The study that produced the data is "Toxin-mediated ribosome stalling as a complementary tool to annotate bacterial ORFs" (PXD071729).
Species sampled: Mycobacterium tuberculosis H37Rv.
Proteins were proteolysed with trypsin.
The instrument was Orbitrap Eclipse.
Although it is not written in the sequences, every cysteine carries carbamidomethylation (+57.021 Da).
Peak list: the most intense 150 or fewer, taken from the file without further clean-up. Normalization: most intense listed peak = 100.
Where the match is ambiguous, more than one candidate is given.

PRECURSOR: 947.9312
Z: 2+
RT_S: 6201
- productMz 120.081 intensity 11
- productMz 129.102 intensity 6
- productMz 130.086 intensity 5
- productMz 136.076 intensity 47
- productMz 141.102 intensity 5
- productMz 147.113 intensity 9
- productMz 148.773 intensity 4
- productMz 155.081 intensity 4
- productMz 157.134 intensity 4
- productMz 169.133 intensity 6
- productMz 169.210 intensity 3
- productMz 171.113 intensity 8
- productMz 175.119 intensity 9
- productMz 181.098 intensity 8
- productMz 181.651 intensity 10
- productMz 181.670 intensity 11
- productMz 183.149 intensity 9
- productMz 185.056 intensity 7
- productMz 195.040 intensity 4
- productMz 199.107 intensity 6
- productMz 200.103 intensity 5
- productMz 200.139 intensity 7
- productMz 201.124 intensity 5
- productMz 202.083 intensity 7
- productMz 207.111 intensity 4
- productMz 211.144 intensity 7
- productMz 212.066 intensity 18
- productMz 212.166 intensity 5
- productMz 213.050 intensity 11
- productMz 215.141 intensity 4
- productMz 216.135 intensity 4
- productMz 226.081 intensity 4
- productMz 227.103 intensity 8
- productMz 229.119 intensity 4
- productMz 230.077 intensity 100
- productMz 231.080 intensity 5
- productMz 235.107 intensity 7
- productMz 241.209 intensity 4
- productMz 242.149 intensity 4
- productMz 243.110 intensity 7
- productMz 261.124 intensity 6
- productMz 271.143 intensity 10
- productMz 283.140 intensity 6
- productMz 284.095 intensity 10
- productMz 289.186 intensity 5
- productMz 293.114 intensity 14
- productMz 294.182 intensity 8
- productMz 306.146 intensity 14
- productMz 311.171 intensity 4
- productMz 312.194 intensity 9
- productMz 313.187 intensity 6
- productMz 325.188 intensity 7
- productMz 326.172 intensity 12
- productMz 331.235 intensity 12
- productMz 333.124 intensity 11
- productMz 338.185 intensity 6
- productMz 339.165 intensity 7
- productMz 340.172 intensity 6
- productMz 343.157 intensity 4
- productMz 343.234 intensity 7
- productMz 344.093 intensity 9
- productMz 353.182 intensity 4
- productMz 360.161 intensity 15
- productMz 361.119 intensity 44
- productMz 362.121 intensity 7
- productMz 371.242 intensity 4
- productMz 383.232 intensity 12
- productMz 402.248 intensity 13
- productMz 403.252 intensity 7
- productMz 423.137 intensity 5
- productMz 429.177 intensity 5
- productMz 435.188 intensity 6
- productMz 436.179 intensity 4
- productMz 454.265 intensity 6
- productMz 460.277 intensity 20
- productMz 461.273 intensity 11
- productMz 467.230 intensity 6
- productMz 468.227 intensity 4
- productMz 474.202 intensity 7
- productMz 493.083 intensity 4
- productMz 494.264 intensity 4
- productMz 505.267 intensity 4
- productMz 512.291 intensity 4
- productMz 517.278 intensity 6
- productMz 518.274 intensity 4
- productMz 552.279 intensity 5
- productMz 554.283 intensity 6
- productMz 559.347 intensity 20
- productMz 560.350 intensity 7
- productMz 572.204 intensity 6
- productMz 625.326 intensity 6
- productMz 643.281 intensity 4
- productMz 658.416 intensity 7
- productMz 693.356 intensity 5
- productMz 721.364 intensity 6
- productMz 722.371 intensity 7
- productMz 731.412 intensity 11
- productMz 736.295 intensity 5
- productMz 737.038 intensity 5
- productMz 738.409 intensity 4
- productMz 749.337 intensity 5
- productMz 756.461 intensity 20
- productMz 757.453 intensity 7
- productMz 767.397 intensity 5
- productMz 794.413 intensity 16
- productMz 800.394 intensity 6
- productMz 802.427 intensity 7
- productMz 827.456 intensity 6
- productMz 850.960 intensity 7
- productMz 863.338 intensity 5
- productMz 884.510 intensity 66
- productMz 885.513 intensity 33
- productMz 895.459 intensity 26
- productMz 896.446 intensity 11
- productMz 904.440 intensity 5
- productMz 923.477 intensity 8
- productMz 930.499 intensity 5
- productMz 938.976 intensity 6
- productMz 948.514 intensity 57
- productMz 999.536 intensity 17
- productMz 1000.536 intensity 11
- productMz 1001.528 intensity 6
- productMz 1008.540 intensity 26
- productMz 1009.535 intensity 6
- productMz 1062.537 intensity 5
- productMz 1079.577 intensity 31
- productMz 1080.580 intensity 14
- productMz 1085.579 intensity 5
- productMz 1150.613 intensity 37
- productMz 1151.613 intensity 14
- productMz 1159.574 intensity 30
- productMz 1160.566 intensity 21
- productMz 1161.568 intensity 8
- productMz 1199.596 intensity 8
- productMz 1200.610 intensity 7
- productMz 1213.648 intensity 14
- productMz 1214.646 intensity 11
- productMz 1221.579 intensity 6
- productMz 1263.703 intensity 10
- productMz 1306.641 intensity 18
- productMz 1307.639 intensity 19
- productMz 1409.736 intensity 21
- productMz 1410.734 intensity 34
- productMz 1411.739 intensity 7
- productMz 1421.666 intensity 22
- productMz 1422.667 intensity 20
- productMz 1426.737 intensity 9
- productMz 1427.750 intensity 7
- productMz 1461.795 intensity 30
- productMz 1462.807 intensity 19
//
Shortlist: {"DNMLDFCDPEVVEALK": 0.99}
Chemical formula: C81H127N19O29S2 | Theoretical neutral mass: 1893.8489 Da | Mass error: -0.5 ppm | Backbone bonds with an ion: 12 of 15 | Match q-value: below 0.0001 | Protein match: Probable soluble pyridine nucleotide transhydrogenase (sthA, P9WHH5) | Residues: 208-223 | Species: Mycobacterium tuberculosis | Order taken from the database: D1-N2, P9-E10, A14-L15
Peak assignments: immonium F at 120.081, y1-H2O at 129.102, y1-NH3 at 130.086, y1 at 147.113, a2 at 202.083, b2-H2O at 212.066, b2-NH3 at 213.050, b2 at 230.077, b2 13C at 231.080, int. PEV at 326.172, y3 at 331.235, a3 at 333.124, b3-NH3 at 344.093, int. MLD at 360.161, b3 at 361.119, b3 13C at 362.121, int. DFC at 423.137, y4 at 460.277, b4 at 474.202, int. PEVVE at 554.283, y5 at 559.347, y5 13C at 560.350, b5-NH3 at 572.204, y6 at 658.416, b6 at 736.295, y8 at 884.510, y8 13C at 885.513, y9 at 999.536, y9 13C at 1000.536, y10 at 1159.574, y11 at 1306.641, y11 13C at 1307.639, y12 at 1421.666, y12 13C at 1422.667